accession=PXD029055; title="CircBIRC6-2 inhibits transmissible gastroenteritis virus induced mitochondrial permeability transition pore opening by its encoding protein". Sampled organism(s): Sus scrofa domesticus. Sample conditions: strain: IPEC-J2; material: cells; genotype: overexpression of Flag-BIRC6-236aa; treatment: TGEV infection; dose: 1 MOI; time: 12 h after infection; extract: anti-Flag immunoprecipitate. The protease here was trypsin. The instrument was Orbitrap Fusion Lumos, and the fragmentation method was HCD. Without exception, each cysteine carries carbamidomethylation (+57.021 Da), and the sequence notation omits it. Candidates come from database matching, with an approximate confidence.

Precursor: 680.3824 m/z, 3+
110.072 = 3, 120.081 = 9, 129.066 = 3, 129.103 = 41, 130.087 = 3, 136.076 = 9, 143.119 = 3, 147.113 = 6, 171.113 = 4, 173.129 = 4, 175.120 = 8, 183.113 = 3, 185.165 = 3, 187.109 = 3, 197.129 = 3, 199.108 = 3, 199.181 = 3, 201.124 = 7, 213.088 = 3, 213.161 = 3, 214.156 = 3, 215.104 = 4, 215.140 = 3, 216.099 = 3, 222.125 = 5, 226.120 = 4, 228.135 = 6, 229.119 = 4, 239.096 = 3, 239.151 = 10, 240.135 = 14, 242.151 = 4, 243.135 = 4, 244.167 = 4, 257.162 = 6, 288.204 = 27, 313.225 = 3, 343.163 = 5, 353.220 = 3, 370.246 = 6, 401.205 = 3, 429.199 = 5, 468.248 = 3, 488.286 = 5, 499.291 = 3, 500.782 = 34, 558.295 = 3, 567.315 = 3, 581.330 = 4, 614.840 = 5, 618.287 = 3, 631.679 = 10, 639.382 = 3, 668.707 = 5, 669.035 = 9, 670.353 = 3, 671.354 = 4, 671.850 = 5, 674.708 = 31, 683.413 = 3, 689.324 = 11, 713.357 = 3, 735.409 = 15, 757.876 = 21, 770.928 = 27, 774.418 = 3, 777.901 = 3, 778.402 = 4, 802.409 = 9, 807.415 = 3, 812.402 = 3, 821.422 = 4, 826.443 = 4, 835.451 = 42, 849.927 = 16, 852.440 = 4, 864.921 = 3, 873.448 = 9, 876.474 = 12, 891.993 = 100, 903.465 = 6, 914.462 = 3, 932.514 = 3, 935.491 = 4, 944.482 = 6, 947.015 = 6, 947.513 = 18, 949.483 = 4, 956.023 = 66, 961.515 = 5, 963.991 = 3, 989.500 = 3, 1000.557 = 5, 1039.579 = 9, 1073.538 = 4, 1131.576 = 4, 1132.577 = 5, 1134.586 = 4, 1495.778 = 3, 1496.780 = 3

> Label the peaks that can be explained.
891.993 (y16^2), 956.023 (y17^2), 835.451 (y15^2), 500.782 (y9^2), 674.708 (prec-NH3^3), 770.928 (y14^2), 288.204 (y2), 947.513 (y17-NH3^2), 735.409 (y13^2), 240.135 (b2-NH3), 876.474 (b16^2), 239.151 (b2-H2O), 1039.579 (b9), 175.120 (y1), 201.124 (internal LD-CO), 257.162 (b2), 370.246 (b3), 947.015 (y17-H2O^2), 614.840 (y11^2), 1000.557 (y9), 343.163 (internal LDGG), 488.286 (y4), 242.151 (internal QL), 229.119 (internal LD), 826.443 (y15-H2O^2), 243.135 (internal LE), 558.295 (y10^2), 499.291 (b4), 353.220 (b3-NH3), 214.156 (internal QL-CO), 215.140 (internal LE-CO), 670.353 (y12-NH3^2), 683.413 (b6)

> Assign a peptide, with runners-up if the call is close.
{"KQLEALQLDGGRLEAELR": "99%"}

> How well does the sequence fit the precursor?
The deviation from the calculated m/z of 680.3796 is +4.1 ppm.

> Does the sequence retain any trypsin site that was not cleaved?
2; cleavage was missed after K1 and R12.

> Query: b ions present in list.
b2, b3, b4, b6, b9 and b16.